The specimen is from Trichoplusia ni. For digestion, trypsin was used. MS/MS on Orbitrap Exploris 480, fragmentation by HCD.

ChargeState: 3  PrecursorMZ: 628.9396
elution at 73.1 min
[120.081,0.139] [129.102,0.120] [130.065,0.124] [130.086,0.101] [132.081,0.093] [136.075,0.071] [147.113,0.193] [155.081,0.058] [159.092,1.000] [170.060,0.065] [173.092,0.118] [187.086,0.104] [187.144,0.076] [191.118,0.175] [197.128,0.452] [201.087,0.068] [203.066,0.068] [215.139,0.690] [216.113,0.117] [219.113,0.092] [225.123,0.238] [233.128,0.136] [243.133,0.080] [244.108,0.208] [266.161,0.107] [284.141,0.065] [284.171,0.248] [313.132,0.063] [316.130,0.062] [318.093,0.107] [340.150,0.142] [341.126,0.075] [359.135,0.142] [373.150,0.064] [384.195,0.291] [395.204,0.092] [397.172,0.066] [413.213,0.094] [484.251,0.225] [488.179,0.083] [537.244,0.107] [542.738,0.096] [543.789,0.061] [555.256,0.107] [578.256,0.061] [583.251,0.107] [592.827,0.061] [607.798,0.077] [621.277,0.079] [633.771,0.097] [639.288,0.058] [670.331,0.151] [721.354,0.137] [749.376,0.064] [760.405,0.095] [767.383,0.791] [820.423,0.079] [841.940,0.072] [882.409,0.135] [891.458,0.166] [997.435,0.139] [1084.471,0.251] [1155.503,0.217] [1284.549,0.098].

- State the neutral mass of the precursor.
  The expression (m/z − 1.00728) × 3 evaluates to 1883.797 Da.

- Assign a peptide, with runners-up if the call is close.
  ELDGWEASDDPWAEHK - secure, 99%

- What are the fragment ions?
  y1-H2O 129.10
y1-NH3 130.09
y1 147.11
Imm-W 159.09
EA-CO internal 173.09
EA internal 201.09
SD internal 203.07
a2 215.14
GW-CO internal 216.11
b2-H2O 225.12
b2 243.13
GW internal 244.11
y2-H2O 266.16
PW internal 284.14
y2 284.17
WE internal 316.13
SDD internal 318.09
b3-H2O 340.15
DGW internal 359.14
GWE internal 373.15
y6 2+ 384.20
y3-H2O 395.20
b4-H2O 397.17
y3 413.21
y4 484.25
DGWE internal 488.18
y9 2+ 542.74
y10 2+ 578.26
b5-H2O 583.25
PWAEH internal 621.28
y11-H2O 2+ 633.77
y5 670.33
y6-H2O 749.38
y6 767.38
y7 882.41
y8 997.44
y9 1084.47
y10 1155.50
y11 1284.55

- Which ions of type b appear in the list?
  b2.

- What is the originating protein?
  Baculoviral IAP repeat-containing protein 5 (LOC113494845, A0A7E5VLD9), residues 63 to 78.

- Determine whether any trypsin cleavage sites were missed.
  Missed cleavages: none.